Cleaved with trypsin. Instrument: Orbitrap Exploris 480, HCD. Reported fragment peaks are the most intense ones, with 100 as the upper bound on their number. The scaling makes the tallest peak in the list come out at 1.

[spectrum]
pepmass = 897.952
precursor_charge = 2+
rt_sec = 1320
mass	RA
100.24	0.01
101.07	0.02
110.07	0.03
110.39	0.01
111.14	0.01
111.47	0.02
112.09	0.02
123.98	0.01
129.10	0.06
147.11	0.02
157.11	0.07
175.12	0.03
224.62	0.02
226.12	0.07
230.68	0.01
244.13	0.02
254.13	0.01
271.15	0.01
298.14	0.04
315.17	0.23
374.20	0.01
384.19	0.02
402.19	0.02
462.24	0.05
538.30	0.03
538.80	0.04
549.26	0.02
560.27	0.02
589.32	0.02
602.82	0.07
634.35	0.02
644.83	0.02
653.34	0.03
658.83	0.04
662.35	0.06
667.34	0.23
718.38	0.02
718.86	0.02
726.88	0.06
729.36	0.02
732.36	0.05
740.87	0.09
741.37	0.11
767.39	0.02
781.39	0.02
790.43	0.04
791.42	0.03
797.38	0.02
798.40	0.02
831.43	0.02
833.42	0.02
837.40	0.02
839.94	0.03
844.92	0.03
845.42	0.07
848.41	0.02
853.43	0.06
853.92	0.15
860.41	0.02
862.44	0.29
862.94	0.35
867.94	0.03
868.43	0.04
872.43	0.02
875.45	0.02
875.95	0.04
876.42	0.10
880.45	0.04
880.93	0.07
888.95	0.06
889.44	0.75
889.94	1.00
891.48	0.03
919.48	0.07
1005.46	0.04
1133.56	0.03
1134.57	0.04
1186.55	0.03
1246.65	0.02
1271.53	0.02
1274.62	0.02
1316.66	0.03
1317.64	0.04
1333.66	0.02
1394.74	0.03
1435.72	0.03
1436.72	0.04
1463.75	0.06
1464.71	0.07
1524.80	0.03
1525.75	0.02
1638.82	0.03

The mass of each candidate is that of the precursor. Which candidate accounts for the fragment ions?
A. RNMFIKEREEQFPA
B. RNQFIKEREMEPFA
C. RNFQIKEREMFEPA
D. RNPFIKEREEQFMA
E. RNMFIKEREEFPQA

RNMFIKEREEFPQA, listed as E.

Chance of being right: 0.99
Matched peaks: imm(Q) = 101.07, imm(R-NH3) = 112.09, b2-NH3 = 254.13, b2 = 271.15, y3-NH3 = 298.14, y3 = 315.17, a3 = 374.20, b3 = 402.19, y4 = 462.24, b8^2 = 538.30, b8^2 iso1 = 538.80, b4 = 549.26, b9^2 = 602.82, a5 = 634.35, b10-NH3^2 = 658.83, b5 = 662.35, b10^2 = 667.34, b11-NH3^2 = 732.36, b11^2 = 740.87, b11^2 iso1 = 741.37, b6 = 790.43, b13-NH3^2 = 844.92, b13^2 = 853.43, y7 = 876.42, precursor-H2O^2 = 888.95, precursor-NH3^2 = 889.44, precursor-NH3^2 iso1 = 889.94, b7 = 919.48, y8 = 1005.46, y9 = 1133.56, y10 = 1246.65, b10-NH3 = 1316.66, b10 = 1333.66, y13 = 1638.82